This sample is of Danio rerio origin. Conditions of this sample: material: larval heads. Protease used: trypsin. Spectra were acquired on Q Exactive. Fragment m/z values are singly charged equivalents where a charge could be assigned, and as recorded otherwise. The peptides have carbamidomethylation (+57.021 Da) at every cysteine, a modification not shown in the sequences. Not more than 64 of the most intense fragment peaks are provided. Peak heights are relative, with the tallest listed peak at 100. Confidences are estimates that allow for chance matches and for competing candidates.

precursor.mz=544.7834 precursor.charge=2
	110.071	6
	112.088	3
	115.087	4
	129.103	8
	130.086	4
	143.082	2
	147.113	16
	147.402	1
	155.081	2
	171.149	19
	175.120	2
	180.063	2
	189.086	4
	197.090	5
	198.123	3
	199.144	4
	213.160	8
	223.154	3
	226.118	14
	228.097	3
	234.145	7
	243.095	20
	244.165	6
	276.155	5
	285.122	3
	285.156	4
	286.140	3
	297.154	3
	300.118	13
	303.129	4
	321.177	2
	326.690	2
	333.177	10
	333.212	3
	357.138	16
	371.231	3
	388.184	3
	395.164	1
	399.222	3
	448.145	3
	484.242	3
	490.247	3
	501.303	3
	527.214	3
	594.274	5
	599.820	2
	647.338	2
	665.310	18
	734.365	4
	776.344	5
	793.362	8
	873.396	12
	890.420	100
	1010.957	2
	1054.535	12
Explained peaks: y1 +K at 147.113, y2 +S at 234.145, y3 +S at 321.177, y6 +SGE at 594.274, y7 +A at 665.310, y8 +Q at 793.362, y9 +P at 890.420, b2 +VV at 199.144, y1-18 at 129.103, y1-17 at 130.086, y8-17 at 776.344, y8-18^2 at 388.184, y9-17 at 873.396, a2 at 171.149, int PQ-28 at 198.123, int PQ at 226.118, int PQA at 297.154
Match: VVPQASGESSK [secure, 99%]
Modified residues: none; Calculated monoisotopic mass: 1087.5510 Da; Bond coverage: 7 of 10; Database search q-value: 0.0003; Residues the ladder does not order: S6-E8